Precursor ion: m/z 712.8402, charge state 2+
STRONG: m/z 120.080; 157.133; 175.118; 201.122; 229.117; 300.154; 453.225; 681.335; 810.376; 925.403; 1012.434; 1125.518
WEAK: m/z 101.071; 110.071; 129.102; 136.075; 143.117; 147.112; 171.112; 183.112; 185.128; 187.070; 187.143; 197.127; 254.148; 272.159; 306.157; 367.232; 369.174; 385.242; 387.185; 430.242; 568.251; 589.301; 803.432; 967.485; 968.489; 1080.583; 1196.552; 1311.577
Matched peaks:
- Imm-F, 120.080
- int. AL-CO, 157.133
- y1+, 175.118
- int. AL, 185.128
- int. DA, 187.070
- a2+, 201.122
- b2+, 229.117
- a3+, 272.159
- b3+, 300.154
- y2+, 306.157
- int. DALS, 387.185
- y3+, 453.225
- y4+, 568.251
- y5+, 681.335
- y6+, 810.376
- y7+, 925.403
- y8+, 1012.434
- y9+, 1125.518
- y10+, 1196.552
- y11+, 1311.577
Best hit: LDALSDEIDFMR (confident)
Mods: none; Formula: C61H97N15O22S; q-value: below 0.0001

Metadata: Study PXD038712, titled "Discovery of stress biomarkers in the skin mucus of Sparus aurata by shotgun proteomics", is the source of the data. Origin (species): Sparus aurata. Conditions of this sample: material: skin mucus; treatment: hypoxia. The enzyme used for digestion was trypsin. Run on Q Exactive.